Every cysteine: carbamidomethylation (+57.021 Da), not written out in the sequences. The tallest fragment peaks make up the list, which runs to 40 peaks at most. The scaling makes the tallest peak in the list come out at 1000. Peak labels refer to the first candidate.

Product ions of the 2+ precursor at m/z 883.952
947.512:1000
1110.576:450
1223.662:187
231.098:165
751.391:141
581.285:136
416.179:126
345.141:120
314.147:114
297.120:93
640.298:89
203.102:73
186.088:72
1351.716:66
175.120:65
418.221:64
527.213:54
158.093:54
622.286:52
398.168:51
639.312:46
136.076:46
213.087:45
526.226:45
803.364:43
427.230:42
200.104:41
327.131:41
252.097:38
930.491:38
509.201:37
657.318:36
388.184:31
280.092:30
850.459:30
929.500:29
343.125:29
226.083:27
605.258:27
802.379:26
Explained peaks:
175.12	y1
418.22	y3
581.29	y4
751.39	y6
850.46	y7
947.51	y8
1110.58	y9
1223.66	y10
1351.72	y11
231.10	b2
345.14	b3
416.18	b4
657.32	b6
158.09	y1-NH3
930.49	y8-NH3
213.09	b2-H2O
327.13	b3-H2O
398.17	b4-H2O
526.23	b5-H2O
527.21	b5-NH3
639.31	b6-H2O
640.30	b6-NH3
802.38	b7-H2O
803.36	b7-NH3
203.10	a2
388.18	a4
186.09	int. NA
200.10	int. AQ
314.15	int. NAQ
427.23	int. NAQL
136.08	Y immonium
Plausible peptides:
- TENAQLYPVGIYGWR (near certain, 99%)
Modifications: none | Formula: C82H119N21O23 | Matched intensity: 91% | Bonds covered: 11 of 14

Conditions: The specimen is from Homo sapiens. Peptides were produced with trypsin as the protease. Peptides were fragmented with HCD.